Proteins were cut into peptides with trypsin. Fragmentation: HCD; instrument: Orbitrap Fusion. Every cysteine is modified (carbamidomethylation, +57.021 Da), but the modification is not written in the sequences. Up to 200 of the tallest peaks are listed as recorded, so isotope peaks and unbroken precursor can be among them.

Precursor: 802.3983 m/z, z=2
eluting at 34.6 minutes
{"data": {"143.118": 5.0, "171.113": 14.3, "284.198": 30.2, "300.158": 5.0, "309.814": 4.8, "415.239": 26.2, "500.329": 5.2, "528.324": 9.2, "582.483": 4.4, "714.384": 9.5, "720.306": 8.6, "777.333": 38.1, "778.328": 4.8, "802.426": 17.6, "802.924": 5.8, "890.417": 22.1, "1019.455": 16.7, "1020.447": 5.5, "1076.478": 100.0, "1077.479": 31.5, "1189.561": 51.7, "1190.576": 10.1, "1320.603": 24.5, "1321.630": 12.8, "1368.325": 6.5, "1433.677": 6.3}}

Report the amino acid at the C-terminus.
It is lysine (K).

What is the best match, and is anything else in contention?
AVLMIGEIGGEEEEK
Match confidence: 99%

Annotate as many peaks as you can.
y10 (1076.478), y11 (1189.561), y7 (777.333), y10 isotope (1077.479), b3 (284.198), b4 (415.239), y12 (1320.603), y8 (890.417), y9 (1019.455), b2 (171.113), b7 (714.384), b5 (528.324), y6 (720.306), y13 (1433.677), a5 (500.329), a2 (143.118), int. IGE (300.158)

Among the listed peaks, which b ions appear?
b2, b3, b4, b5 and b7.